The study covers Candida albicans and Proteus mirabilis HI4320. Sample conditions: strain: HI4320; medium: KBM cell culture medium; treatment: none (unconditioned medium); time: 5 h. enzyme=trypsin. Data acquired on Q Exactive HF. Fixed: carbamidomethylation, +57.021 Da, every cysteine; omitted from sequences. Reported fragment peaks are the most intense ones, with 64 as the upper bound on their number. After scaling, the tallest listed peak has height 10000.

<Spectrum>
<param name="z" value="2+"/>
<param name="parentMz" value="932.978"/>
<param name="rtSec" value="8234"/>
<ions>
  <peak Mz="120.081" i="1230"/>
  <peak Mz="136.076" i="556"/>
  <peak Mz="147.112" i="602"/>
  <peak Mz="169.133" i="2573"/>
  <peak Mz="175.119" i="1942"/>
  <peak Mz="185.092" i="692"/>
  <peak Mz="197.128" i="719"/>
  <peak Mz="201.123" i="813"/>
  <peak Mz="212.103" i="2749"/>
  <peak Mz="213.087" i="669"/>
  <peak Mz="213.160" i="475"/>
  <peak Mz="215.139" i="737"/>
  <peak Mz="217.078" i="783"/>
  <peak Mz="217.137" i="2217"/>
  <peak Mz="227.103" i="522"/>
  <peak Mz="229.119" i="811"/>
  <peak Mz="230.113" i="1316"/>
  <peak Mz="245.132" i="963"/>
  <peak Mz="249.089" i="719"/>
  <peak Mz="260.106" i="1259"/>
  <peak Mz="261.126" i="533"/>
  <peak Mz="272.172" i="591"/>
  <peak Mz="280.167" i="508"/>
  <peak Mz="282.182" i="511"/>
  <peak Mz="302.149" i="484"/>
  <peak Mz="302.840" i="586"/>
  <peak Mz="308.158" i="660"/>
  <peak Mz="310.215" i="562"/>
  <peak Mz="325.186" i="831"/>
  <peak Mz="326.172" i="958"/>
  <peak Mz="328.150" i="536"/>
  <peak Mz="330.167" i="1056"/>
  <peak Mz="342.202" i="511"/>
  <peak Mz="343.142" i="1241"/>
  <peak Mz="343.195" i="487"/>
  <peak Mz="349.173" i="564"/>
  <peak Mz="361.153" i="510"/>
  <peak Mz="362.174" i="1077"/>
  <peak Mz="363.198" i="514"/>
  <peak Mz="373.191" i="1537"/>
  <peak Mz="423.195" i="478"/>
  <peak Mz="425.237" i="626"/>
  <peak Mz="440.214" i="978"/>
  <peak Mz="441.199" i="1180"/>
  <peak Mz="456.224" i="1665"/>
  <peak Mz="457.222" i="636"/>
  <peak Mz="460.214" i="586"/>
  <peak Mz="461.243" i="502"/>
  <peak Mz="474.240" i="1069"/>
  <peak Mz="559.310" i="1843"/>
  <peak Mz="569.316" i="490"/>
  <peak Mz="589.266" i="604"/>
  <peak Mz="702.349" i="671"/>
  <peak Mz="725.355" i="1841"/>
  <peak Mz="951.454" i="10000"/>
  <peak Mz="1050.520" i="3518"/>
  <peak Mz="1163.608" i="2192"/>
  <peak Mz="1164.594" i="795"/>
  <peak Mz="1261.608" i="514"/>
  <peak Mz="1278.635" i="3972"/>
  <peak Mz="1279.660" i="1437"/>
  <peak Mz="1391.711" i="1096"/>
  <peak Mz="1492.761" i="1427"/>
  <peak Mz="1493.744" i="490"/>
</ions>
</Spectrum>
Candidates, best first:
  LMQTIDIVPETFNSTR, probability 99%
PTMs: none; Intensity explained: 76%; Cleavages seen: 10 of 15; Protein match: 6-phosphogluconolactonase (pgl, B4ESU1); Protein positions: 212-227; Taxon: Proteus mirabilis
Marked peaks:
m/z 175.12: y1
m/z 363.20: y3
m/z 725.36: y6
m/z 951.45: y8
m/z 1050.52: y9
m/z 1163.61: y10
m/z 1278.64: y11
m/z 1391.71: y12
m/z 1492.76: y13
m/z 245.13: b2
m/z 373.19: b3
m/z 474.24: b4
m/z 702.35: b6
m/z 460.21: y4-NH3
m/z 1261.61: y11-NH3
m/z 456.22: b4-H2O
m/z 569.32: b5-H2O
m/z 217.14: a2
m/z 169.13: internal VP-CO
m/z 197.13: internal VP
m/z 201.12: internal ID-CO
m/z 212.10: internal QT-H2O
m/z 213.16: internal IV
m/z 215.14: internal TI
m/z 227.10: internal PE
m/z 229.12: internal ID
m/z 230.11: internal QT
m/z 260.11: internal MQ
m/z 308.16: internal VPE-H2O
m/z 325.19: internal QTI-H2O
m/z 326.17: internal VPE
m/z 328.15: internal PET
m/z 330.17: internal TID
m/z 342.20: internal IDI
m/z 343.14: internal MQT-H2O
m/z 343.20: internal QTI
m/z 361.15: internal MQT
m/z 425.24: internal DIVP
m/z 589.27: internal PETFN
m/z 120.08: immonium F